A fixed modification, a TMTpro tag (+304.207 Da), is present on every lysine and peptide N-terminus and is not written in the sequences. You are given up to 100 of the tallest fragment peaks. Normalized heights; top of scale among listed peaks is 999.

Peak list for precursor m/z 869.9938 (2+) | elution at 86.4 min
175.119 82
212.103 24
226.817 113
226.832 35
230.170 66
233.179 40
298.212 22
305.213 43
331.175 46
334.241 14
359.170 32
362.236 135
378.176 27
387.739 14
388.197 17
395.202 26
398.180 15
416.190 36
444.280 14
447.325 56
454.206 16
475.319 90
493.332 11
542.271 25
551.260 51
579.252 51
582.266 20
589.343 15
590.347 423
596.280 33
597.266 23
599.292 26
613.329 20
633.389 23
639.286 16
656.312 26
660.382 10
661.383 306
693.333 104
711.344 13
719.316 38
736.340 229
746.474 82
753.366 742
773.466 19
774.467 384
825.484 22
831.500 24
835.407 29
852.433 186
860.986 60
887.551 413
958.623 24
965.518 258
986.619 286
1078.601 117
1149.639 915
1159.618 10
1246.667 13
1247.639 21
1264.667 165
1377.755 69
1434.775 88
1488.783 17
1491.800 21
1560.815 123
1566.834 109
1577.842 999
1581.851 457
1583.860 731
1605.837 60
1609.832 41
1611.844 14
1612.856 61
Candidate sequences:
- GLDAILVPGGFGYR [99%]
Modified residues: only the fixed ones; Formula: C75[13C]7H128N18[15N]2O21; Calculated monoisotopic mass: 1737.9738 Da; Share of listed intensity explained: 61%; Backbone bonds with an ion: 12 of 13; Observed mass: 1737.973 Da; Order not shown by the fragments: G12-Y13
Peaks accounted for: 175.119: y1, 212.103: int PGG, 298.212: int AIL, 305.213: tag ion, 334.241: a1, 359.170: int PGGF, 362.236: b1, 378.176: y3-NH3, 395.202: y3, 416.190: int PGGFG, 447.325: a2, 475.319: b2, 542.271: y4, 579.252: int PGGFGY, 582.266: y5-NH3, 590.347: b3, 599.292: y5, 633.389: a4, 639.286: y6-NH3, 656.312: y6, 661.383: b4, 736.340: y7-NH3, 746.474: a5, 753.366: y7, 774.467: b5, 835.407: y8-NH3, 852.433: y8, 860.986: precursor-H2O++, 887.551: b6, 958.623: a7, 965.518: y9, 986.619: b7, 1078.601: y10, 1149.639: y11, 1246.667: y12-H2O, 1247.639: y12-NH3, 1264.667: y12, 1377.755: y13

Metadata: Cleavage enzyme: trypsin. The experiment used Orbitrap Fusion Lumos as its mass spectrometer.